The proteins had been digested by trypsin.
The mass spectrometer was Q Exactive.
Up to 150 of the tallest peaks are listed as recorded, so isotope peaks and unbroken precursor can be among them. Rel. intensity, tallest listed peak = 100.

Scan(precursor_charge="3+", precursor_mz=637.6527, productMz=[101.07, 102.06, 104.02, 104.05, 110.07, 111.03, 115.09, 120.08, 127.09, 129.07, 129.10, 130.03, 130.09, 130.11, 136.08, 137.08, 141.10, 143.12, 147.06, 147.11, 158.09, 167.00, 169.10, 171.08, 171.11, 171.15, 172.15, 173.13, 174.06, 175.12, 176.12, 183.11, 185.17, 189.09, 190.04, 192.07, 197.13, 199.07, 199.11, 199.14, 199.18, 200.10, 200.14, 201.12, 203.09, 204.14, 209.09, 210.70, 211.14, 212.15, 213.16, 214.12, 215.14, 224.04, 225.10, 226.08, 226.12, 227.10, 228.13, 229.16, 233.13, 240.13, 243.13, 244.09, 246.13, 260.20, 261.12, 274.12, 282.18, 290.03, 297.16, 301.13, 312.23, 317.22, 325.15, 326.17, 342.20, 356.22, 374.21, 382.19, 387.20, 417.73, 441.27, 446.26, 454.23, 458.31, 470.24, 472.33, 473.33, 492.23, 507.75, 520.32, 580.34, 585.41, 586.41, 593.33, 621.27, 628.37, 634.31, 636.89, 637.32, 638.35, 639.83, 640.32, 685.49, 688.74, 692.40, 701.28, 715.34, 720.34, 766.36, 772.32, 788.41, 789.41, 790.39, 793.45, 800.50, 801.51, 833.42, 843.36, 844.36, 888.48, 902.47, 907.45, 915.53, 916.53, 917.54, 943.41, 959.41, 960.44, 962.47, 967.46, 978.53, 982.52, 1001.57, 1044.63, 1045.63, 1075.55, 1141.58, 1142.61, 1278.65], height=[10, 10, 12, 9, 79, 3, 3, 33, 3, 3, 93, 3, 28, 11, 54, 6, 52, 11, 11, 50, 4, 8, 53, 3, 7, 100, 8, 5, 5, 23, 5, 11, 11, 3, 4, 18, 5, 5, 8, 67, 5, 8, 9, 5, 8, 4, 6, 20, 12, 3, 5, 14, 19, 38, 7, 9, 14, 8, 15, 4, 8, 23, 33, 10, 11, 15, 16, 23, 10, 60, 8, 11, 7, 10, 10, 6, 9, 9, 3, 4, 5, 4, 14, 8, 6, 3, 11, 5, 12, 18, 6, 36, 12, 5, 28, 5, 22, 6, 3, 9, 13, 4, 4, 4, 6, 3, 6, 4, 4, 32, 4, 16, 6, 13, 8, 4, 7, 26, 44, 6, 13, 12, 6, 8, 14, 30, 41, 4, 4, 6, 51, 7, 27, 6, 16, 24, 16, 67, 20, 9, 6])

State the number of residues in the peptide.
It has 17 residues.

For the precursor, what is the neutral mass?
1909.936 Da, found by subtracting 1.00728 from the m/z and multiplying the difference by 3.

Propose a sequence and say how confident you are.
PAAMVYHYGQTVFEGLK
Estimated probability: 0.99

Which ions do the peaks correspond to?
mz,ion
147.11,y1+ +K
260.20,y2+ +L
317.22,y3+ +G
446.26,y4+ +E
593.33,y5+ +F
692.40,y6+ +V
793.45,y7+ +T
978.53,y9+ +GQ
1141.58,y10+ +Y
1278.65,y11+ +H
639.83,y11++
907.45,y16++
169.10,b2+ +PA
240.13,b3+ +A
470.24,b5+ +MV
129.10,y1-H2O+
130.09,y1-NH3+
141.10,a2+
274.12,internal-AAM
101.07,immonium Q
102.06,immonium E
104.05,immonium M
110.07,immonium H
120.08,immonium F
136.08,immonium Y
130.11,y1-H2O+ M+1
137.08,immonium Y M+1